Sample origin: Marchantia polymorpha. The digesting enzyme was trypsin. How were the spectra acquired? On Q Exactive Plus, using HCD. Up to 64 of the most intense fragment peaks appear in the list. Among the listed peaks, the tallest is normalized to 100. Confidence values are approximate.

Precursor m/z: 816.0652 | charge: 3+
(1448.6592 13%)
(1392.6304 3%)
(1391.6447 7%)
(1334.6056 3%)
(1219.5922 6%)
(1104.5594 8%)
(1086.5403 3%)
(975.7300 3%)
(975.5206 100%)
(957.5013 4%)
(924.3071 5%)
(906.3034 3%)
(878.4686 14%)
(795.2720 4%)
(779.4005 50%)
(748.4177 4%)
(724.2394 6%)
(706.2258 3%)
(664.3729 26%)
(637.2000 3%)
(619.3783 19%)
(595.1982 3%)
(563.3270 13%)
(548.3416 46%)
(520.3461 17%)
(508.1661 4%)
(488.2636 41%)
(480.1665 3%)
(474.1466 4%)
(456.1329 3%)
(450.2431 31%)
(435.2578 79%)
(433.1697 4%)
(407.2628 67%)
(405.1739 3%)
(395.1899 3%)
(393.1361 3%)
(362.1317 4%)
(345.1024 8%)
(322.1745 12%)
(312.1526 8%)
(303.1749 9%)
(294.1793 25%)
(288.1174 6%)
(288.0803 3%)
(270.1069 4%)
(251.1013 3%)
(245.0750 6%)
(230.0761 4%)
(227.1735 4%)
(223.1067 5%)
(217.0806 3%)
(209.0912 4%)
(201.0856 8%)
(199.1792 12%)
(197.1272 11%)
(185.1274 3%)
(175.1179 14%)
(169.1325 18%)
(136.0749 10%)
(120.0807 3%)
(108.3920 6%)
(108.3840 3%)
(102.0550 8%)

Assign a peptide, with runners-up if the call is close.
[-17.0265]-QPLLIAESYGGDDEPVDTIFQR
Reliability: very strong
Close rivals: none

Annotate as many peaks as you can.
mz,ion
175.1179,y(1)+
303.1749,y(2)+
450.2431,y(3)+
563.3270,y(4)+
664.3729,y(5)+
779.4005,y(6)+
878.4686,y(7)+
975.5206,y(8)+
488.2636,y(8)++
1104.5594,y(9)+
1219.5922,y(10)+
1334.6056,y(11)+
1391.6447,y(12)+
1448.6592,y(13)+
209.0912,b(2)+
322.1745,b(3)+
435.2578,b(4)+
548.3416,b(5)+
619.3783,b(6)+
748.4177,b(7)+
957.5013,y(8)-H2O+
294.1793,a(3)+
407.2628,a(4)+
520.3461,a(5)+
169.1325,internal-PV-CO
185.1274,internal-IA
197.1272,internal-PV
199.1792,internal-LL-CO
201.0856,internal-AE
217.0806,internal-ES
223.1067,internal-SY-CO
227.1735,internal-LL
230.0761,internal-GGD
245.0750,internal-DE
251.1013,internal-SY
270.1069,internal-AES-H2O
288.0803,internal-GDD
288.1174,internal-AES
312.1526,internal-PVD
345.1024,internal-GGDD
393.1361,internal-YGGD
102.0550,E immonium
120.0807,F immonium
136.0749,Y immonium

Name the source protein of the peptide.
Flavodoxin-like domain-containing protein (AXG93_4461s1430, A0A176WRJ6), residues 433 to 454.